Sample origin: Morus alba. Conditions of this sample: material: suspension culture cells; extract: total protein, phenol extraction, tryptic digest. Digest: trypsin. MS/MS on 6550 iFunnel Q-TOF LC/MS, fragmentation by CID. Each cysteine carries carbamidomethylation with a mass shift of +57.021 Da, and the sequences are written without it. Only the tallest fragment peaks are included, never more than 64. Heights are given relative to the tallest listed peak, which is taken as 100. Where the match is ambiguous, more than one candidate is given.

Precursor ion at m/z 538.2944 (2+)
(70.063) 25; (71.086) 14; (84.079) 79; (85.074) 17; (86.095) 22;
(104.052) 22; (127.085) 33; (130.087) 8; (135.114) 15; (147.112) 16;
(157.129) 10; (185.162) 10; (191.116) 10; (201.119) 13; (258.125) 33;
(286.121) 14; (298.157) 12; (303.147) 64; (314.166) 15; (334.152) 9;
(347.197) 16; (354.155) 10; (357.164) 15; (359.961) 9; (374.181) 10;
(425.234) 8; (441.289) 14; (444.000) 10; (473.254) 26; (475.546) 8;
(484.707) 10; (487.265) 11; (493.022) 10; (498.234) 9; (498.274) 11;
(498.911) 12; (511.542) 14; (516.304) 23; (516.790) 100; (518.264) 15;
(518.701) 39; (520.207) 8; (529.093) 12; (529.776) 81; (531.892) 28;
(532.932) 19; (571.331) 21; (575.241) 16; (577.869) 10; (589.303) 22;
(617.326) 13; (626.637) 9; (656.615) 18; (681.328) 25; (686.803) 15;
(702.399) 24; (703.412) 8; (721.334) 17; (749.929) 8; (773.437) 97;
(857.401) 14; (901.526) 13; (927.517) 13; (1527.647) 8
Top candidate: MK[Carbamyl]ALEIAEK, 0.60; [Carbamyl]-MKALEIAEK, 0.25
The site of the modification is ambiguous.
Labelled peaks (top candidate):
147.112,y1+
347.197,y3+
702.399,y6+
773.437,y7+
303.147,b2+
374.181,b3+
487.265,b4+
130.087,y1-NH3+
927.517,y8-NH3+
286.121,b2-NH3+
529.776,precursor-NH3++
84.079,immonium K-NH3
86.095,immonium L/I
104.052,immonium M